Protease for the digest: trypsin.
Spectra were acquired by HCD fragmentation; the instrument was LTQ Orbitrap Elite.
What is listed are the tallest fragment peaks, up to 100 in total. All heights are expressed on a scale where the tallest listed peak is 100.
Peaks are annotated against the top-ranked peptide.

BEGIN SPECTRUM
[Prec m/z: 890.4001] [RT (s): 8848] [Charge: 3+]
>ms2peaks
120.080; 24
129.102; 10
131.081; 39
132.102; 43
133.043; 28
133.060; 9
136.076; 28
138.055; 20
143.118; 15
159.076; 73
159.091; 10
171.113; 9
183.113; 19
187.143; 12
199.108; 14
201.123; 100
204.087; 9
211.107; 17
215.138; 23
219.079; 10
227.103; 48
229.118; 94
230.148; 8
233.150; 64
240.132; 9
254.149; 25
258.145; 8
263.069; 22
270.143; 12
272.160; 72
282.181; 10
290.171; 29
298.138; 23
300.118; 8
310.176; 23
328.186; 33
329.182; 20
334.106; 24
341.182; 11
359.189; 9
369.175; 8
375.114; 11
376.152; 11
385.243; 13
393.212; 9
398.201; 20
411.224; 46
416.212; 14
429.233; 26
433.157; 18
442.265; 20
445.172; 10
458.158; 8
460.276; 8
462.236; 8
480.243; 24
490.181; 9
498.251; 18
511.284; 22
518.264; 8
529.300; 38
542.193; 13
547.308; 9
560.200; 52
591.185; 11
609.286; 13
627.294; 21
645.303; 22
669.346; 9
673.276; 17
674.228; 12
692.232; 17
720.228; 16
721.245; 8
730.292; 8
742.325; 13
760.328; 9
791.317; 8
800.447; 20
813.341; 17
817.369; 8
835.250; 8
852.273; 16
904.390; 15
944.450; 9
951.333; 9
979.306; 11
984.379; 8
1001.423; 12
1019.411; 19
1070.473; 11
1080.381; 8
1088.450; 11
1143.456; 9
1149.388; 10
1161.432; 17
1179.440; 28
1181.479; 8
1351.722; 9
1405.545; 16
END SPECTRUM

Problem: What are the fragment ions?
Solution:
132.102 → y1 +L
233.150 → y2 +T
290.171 → y3 +G
460.276 → y5 +GI
547.308 → y6 +S
229.118 → b2 +EV
328.186 → b3 +V
429.233 → b4 +T
645.303 → b6 +SE
760.328 → b7 +D
817.369 → b8 +G
904.390 → b9 +S
1019.411 → b10 +D
1179.440 → b11 +C(+57.02)
1405.545 → b13 +PE
215.138 → y2-H2O
272.160 → y3-H2O
385.243 → y4-H2O
442.265 → y5-H2O
529.300 → y6-H2O
800.447 → y9-H2O
211.107 → b2-H2O
310.176 → b3-H2O
411.224 → b4-H2O
498.251 → b5-H2O
627.294 → b6-H2O
742.325 → b7-H2O
1161.432 → b11-H2O
201.123 → a2
131.081 → internal GT-CO
143.118 → internal LG-CO
159.076 → internal GT
171.113 → internal LG
199.108 → internal PE-CO
219.079 → internal AM(+15.99)
227.103 → internal PE
240.132 → internal LSG-H2O
258.145 → internal LSG
263.069 → internal M(+15.99)D
298.138 → internal PEA
329.182 → internal GIGT
334.106 → internal AM(+15.99)D
359.189 → internal GTLS
375.114 → internal DGSD
376.152 → internal M(+15.99)DL
433.157 → internal TSED
445.172 → internal PEAM(+15.99)
560.200 → internal PEAM(+15.99)D
133.043 → C(cam) immonium

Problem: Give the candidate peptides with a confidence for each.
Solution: EVVTSEDGSDC(+57.02)PEAM(+15.99)DLGTLSGIGTL
Assignment confidence: very strong, 98%
Also possible: n/a